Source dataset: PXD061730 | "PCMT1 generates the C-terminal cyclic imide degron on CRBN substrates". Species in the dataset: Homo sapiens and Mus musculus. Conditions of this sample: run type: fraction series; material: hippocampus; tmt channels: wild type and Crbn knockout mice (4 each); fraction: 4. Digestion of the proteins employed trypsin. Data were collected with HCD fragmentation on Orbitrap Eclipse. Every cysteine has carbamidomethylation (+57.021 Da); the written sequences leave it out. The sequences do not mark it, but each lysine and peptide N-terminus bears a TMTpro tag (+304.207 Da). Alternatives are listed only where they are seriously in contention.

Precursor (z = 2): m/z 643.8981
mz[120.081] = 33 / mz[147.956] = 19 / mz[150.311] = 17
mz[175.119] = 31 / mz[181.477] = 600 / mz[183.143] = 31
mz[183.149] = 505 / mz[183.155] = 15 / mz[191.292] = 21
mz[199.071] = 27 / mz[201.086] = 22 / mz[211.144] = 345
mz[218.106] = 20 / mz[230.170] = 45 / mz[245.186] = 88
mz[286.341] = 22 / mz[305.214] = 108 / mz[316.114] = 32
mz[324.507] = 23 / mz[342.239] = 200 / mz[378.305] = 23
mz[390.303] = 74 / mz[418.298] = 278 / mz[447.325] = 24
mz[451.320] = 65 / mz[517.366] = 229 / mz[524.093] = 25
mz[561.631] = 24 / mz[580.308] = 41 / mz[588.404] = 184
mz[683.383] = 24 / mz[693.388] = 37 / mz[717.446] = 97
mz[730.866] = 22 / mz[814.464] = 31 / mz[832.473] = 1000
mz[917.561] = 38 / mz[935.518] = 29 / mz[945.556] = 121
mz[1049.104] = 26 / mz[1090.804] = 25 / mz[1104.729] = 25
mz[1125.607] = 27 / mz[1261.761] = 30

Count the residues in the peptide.
It has 9 residues.

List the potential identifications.
#1 LVAEDIPLL: 0.99

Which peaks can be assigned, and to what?
832.473 b5; 183.149 internal-IP-CO; 211.144 internal-IP; 418.298 b1; 517.366 b2; 342.239 y3; 588.404 b3; 945.556 b6; 305.214 whole tag; 717.446 b4; 245.186 y2; 390.303 a1; 917.561 a6; 316.114 internal-AED; 814.464 b5-H2O; 201.086 internal-AE

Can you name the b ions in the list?
b1, b2, b3, b4, b5 and b6.

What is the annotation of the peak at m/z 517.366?
Identity of m/z 517.366: b2 - the first 2 residues (LV), charge 1+.

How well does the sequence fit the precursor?
Calculated m/z 643.8982 implies an error of -0.1 ppm.

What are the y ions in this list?
y2 and y3.